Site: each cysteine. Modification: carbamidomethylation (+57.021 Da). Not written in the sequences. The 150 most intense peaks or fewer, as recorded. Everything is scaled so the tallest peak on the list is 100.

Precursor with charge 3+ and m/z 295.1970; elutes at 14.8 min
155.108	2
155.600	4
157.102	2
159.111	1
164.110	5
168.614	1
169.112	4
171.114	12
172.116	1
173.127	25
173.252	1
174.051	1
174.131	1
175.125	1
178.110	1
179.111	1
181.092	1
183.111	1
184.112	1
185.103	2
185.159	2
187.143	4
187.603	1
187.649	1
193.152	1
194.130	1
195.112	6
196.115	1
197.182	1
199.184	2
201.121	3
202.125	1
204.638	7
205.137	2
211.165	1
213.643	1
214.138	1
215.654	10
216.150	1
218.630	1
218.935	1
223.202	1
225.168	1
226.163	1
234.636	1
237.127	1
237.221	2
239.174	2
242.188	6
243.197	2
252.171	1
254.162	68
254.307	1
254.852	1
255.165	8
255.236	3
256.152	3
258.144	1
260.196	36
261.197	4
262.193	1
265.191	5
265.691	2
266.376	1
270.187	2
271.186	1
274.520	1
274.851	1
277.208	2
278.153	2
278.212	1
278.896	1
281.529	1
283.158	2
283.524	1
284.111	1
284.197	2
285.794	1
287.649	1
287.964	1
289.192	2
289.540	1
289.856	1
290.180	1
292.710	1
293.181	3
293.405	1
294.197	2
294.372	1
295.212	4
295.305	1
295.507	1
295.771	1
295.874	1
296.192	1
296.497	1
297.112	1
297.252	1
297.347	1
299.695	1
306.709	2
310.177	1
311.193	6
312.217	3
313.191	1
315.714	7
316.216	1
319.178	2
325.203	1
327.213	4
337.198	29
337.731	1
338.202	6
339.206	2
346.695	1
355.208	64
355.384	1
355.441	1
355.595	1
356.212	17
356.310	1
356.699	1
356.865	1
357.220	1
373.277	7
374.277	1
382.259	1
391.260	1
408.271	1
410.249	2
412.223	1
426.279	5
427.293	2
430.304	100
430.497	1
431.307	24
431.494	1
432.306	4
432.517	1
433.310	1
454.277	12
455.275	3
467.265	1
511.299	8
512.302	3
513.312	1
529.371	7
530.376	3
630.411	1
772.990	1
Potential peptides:
- RPTVGILK (prob. 0.90)
Molecular formula: C40H74N12O10; Theoretical neutral mass: 882.5651 Da; Precursor error: +4.6 ppm; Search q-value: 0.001; Observed mass: 882.569 Da; Order not fixed by the main ion series: R1-P2, L7-K8
Assigned peaks: y4 430.304, b2 254.162, b3 355.208, y2 260.196, b3-H2O 337.198, TV-CO internal 173.127, y4 isotope 431.307, b4 454.277, GI internal 171.114, y4 2+ 215.654, b2 isotope 255.165, b5 511.299, y5 529.371, y6 2+ 315.714, y3 373.277, b3-H2O isotope 338.202, y2-H2O 242.188, a4 426.279, y5 2+ 265.191, y2 isotope 261.197, y4 2nd isotope 432.306, y3 2+ 187.143, a3 327.213, TV internal 201.121, b5 2+ 256.152, b5 isotope 512.302, y5 isotope 530.376, p-H2O 3+ 289.192, GIL internal 284.197, y5 2+ isotope 265.691, y6-H2O 2+ 306.709, b3-H2O 2nd isotope 339.206, y6 2+ isotope 316.216, a2 226.163, GI internal isotope 172.116, TVG internal 258.144, y3 isotope 374.277, b3 2+ 178.110, TV-CO internal isotope 174.131, TV internal isotope 202.125, TV-H2O internal 183.111, y6 630.411, y4 3rd isotope 433.310

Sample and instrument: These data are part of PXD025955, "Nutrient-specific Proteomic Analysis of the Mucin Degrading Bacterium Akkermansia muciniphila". The sample originates from Akkermansia muciniphila ATCC BAA-835. Experimental condition: strain: ATCC BAA-835; material: whole cells. Protein digestion was performed with trypsin.